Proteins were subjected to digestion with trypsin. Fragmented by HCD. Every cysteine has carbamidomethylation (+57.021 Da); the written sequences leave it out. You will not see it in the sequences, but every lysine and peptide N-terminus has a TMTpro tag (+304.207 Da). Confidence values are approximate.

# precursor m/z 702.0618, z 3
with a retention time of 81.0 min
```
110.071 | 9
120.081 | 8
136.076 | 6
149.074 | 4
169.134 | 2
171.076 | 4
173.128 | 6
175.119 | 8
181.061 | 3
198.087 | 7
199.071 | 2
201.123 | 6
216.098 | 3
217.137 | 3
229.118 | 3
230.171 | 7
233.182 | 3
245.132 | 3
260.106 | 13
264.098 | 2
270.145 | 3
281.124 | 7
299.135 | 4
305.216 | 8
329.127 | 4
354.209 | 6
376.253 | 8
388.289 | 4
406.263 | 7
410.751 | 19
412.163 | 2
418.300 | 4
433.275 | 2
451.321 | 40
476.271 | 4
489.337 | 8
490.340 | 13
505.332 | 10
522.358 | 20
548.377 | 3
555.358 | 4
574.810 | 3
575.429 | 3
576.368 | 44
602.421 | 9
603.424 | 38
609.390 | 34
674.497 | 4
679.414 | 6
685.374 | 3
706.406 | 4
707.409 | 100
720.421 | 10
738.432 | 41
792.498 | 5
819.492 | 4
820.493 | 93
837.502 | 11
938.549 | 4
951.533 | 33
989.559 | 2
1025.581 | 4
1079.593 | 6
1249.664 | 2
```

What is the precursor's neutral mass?
(m/z − 1.00728) × 3 = 2103.164 Da.

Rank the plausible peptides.
TVAMLMQSTVESAK
Confidence: firm

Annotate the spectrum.
| m/z | ion |
|---|---|
| 173.128 | internal-TV-CO |
| 198.087 | internal-QS-H2O |
| 201.123 | internal-TV |
| 216.098 | internal-QS |
| 217.137 | internal-ML-CO |
| 229.118 | internal-VE |
| 245.132 | internal-ML |
| 260.106 | internal-MQ |
| 305.216 | whole tag |
| 406.263 | b1 |
| 451.321 | y1 |
| 505.332 | b2 |
| 522.358 | y2 |
| 548.377 | a3 |
| 576.368 | b3 |
| 609.390 | y3 |
| 679.414 | a4 |
| 707.409 | b4 |
| 720.421 | y4-H2O |
| 738.432 | y4 |
| 792.498 | a5 |
| 819.492 | y5-H2O |
| 820.493 | b5 |
| 837.502 | y5 |
| 938.549 | y6 |
| 951.533 | b6 |
| 1025.581 | y7 |
| 1079.593 | b7 |
| 1249.664 | b9-H2O |